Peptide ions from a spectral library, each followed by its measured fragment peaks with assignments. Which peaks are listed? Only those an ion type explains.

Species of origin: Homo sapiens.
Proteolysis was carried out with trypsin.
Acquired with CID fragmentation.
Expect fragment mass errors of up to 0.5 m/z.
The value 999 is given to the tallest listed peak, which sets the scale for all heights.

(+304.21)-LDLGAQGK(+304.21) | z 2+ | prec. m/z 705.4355
418.42	295	b1
451.44	344	y1
508.51	571	y2
533.46	999	b2
636.61	285	y3
646.60	642	b3
696.65	658	precursor-H2O++
764.66	559	y5
774.66	236	b5
877.74	975	y6
878.68	206	y6 iso1
902.73	495	b6
959.81	196	b7
992.77	523	y7
Certainty: high

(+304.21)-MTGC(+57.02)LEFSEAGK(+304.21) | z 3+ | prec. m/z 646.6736
436.31	54	b1
451.38	279	y1
452.46	100	y1 iso1
498.97	184	b6++
508.44	999	y2
572.58	470	b7++
579.48	378	y3
580.49	137	y3 iso1
607.13	123	b8-H2O++
616.07	189	b8++
640.85	56	precursor-H2O+++
671.60	675	b9-H2O++
680.58	210	b9++
715.92	730	b10++
744.72	384	b11++
795.61	60	y5
996.61	126	b6
997.62	73	b6 iso1
1143.71	85	b7
1144.65	67	b7 iso1
Certainty: high